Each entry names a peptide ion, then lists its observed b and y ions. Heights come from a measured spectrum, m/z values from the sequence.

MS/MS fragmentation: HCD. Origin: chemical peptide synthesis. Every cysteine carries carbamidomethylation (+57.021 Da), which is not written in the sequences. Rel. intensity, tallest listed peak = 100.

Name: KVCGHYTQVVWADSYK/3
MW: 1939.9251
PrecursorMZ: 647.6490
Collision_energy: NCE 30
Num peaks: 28
147.113 18 y1
291.644 3 b5^2+
310.176 9 y2
373.176 9 b6^2+
385.179 3 y6^2+
397.208 22 y3
423.700 19 b7^2+
434.714 9 y7^2+
487.729 70 b8^2+
512.235 16 y4
537.263 61 b9^2+
582.282 40 b5
583.272 47 y5
586.798 19 b10^2+
679.837 8 b11^2+
715.356 2 b12^2+
745.345 14 b6
769.352 100 y6
846.393 15 b7
857.388 16 y14^2+
868.420 76 y7
906.922 12 y15^2+
967.488 42 y8
974.451 12 b8
1073.520 14 b9
1095.547 13 y9
1172.588 8 b10
1196.595 11 y10

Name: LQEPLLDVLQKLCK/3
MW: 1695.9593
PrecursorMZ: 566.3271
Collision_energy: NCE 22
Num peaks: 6
242.150 34 b2
371.193 14 b3
444.770 3 y7^2+
663.894 58 y11^2+
728.416 100 y12^2+
792.445 11 y13^2+

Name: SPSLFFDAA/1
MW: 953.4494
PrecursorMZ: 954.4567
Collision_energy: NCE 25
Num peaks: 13
161.092 2 y2
185.092 11 b2
272.124 16 b3
276.119 6 y3
385.208 49 b4
423.187 6 y4
532.277 100 b5
570.256 25 y5
679.345 53 b6
683.340 9 y6
794.372 89 b7
865.409 73 b8
867.425 7 y8

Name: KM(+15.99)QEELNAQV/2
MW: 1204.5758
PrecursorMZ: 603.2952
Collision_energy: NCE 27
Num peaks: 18
118.086 6 y1
246.145 35 y2
276.138 6 b2
317.182 12 y3
331.644 6 b5^2+
388.186 9 b6^2+
404.196 8 b3
431.225 6 y4
445.208 51 b7^2+
480.726 100 b8^2+
533.239 17 b4
544.309 3 y5
544.756 12 b9^2+
662.281 56 b5
775.365 69 b6
889.408 75 b7
960.445 80 b8
1088.504 17 b9

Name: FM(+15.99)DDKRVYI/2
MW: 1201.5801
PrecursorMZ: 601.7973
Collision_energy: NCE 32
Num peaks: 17
132.102 8 y1
295.111 15 b2
295.165 17 y2
339.719 4 y5^2+
397.232 10 y6^2+
405.184 7 b6^2+
410.138 7 b3
454.745 11 y7^2+
525.165 7 b4
528.263 48 y8^2+
536.250 16 b8^2+
550.335 15 y4
678.430 61 y5
793.457 28 y6
809.361 4 b6
908.484 100 y7
1055.519 12 y8

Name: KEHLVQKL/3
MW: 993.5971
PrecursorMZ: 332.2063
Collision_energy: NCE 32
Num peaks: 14
132.102 53 y1
198.106 6 b3^2+
258.145 47 b2
260.197 100 y2
304.182 9 b5^2+
368.211 9 b6^2+
369.237 6 y6^2+
388.255 19 y3
395.204 66 b3
487.324 31 y4
508.288 28 b4
600.408 6 y5
607.356 16 b5
735.415 6 b6

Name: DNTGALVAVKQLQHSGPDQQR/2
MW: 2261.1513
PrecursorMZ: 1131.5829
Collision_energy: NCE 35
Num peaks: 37
175.119 24 y1
230.077 13 b2
303.178 10 y2
331.125 8 b3
388.146 18 b4
431.236 100 y3
459.183 63 b5
546.263 3 y4
572.267 45 b6
583.289 2 y10^2+
643.316 24 y5
647.318 2 y11^2+
671.336 22 b7
700.337 47 y6
711.366 18 y12^2+
742.373 21 b8
760.900 13 y13^2+
787.369 61 y7
796.419 32 y14^2+
841.441 7 b9
845.953 21 y15^2+
902.495 16 y16^2+
924.428 59 y8
938.013 4 y17^2+
966.524 12 y18^2+
1017.048 8 y19^2+
1052.487 30 y9
1074.069 17 y20^2+
1097.595 11 b11
1165.571 32 y10
1210.679 4 b12
1293.629 31 y11
1421.724 27 y12
1475.797 2 b14
1520.793 8 y13
1591.830 8 y14
1690.898 2 y15

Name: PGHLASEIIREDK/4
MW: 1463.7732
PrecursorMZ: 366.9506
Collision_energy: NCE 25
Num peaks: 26
146.574 5 b3^2+
147.113 13 y1
203.116 13 b4^2+
238.634 23 b5^2+
262.140 17 y2
282.150 6 b6^2+
292.140 85 b3
330.687 5 y5^2+
346.672 8 b7^2+
387.229 23 y6^2+
391.887 3 y10^3+
405.224 31 b4
440.230 6 b12^3+
451.751 17 y7^2+
456.581 26 y12^3+
476.262 7 b5
495.267 100 y8^2+
530.785 53 y9^2+
547.283 11 y4
563.294 5 b6
587.327 12 y10^2+
660.367 25 y5
692.336 11 b7
773.452 21 y6
902.494 5 y7
989.526 2 y8

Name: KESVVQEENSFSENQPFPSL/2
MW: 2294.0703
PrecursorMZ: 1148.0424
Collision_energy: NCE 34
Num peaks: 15
219.134 12 y2
258.145 3 b2
316.187 100 y3
345.177 1 b3
444.245 4 b4
463.255 7 y4
543.314 6 b5
560.308 12 y5
671.372 4 b6
800.415 3 b7
868.392 2 b15^2+
929.457 3 b8
1043.500 2 b9
1130.532 1 b10
1277.601 1 b11

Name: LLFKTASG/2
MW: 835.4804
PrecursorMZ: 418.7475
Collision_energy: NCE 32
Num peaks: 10
163.071 29 y2
227.175 26 b2
234.108 2 y3
335.156 11 y4
362.205 2 y7^2+
463.251 43 y5
603.386 2 b5
610.320 100 y6
674.424 1 b6
723.404 21 y7